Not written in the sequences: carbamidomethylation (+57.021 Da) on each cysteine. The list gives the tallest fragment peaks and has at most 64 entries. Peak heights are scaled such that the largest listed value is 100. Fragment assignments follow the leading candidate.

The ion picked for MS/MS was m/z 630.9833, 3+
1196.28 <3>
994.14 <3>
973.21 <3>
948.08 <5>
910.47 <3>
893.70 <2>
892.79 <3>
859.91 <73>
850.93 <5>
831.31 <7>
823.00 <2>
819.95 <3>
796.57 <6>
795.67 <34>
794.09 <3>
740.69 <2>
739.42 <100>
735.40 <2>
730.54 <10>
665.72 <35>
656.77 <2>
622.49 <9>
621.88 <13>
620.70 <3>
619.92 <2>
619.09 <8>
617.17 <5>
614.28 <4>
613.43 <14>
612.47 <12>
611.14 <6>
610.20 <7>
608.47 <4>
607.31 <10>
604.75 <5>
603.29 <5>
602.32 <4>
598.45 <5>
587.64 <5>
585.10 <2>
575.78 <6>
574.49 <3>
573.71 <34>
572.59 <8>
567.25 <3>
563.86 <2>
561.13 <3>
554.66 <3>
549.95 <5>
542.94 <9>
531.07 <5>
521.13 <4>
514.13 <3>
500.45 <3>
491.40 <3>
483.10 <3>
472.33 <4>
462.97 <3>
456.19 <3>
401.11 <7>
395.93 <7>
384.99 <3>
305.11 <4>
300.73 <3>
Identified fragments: {"622.49": "y(10) 2+", "665.72": "y(11) 2+", "739.42": "y(12) 2+", "795.67": "y(13) 2+", "859.91": "y(15) 2+", "573.71": "y(15) 3+", "910.47": "y(16) 2+", "607.31": "y(16) 3+", "603.29": "b(12) 2+", "613.43": "y(10)-H2O 2+", "730.54": "y(12)-H2O 2+"}
First choice: ATGALFSGQDEKYKGYR, probability 99%
PTMs: none
Intensity explained: 58%
Bonds covered: 7 of 16
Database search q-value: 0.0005
Measured neutral mass: 1889.928 Da

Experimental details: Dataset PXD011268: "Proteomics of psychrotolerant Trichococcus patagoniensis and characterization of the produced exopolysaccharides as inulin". The analysed material came from Trichococcus patagoniensis. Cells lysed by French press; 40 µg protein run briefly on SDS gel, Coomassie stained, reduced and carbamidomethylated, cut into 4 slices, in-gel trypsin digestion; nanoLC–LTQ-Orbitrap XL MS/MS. Experimental condition: strain: DSM 18806T; material: cells; treatment: growth at 30 °C; extract: French press lysate, in-gel tryptic digest; fraction: gel slice a. Cleavage enzyme: trypsin. The experiment used CID for fragmentation. Fragments were measured at unit resolution, so match them within 0.5 m/z.